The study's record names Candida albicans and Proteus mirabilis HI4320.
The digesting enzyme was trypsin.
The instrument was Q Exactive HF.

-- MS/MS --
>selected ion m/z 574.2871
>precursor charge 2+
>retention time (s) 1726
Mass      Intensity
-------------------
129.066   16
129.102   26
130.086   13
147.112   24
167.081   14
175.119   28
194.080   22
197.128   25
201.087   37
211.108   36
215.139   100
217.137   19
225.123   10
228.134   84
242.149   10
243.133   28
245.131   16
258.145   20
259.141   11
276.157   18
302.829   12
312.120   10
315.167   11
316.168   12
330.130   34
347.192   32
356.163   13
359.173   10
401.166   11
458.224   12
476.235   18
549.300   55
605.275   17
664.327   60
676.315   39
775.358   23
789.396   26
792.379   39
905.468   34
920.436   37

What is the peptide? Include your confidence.
VQMLAEEAEK
Assignment confidence: 0.99
Runners-up: none in contention

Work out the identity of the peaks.
m/z 147.112: y(1)
m/z 276.157: y(2)
m/z 347.192: y(3)
m/z 476.235: y(4)
m/z 605.275: y(5)
m/z 676.315: y(6)
m/z 789.396: y(7)
m/z 920.436: y(8)
m/z 228.134: b(2)
m/z 359.173: b(3)
m/z 129.102: y(1)-H2O
m/z 130.086: y(1)-NH3
m/z 258.145: y(2)-H2O
m/z 458.224: y(4)-H2O
m/z 211.108: b(2)-NH3
m/z 312.120: int. AEE-H2O
m/z 316.168: int. MLA
m/z 330.130: int. AEE
m/z 401.166: int. AEEA
Likely interfering peptide: EILQDSSVTR, 2+, precursor 574.30. Ions: y(1) 175.119, b(2) 243.133, y(5) 549.300, y(6) 664.327, y(7) 792.379, y(8) 905.468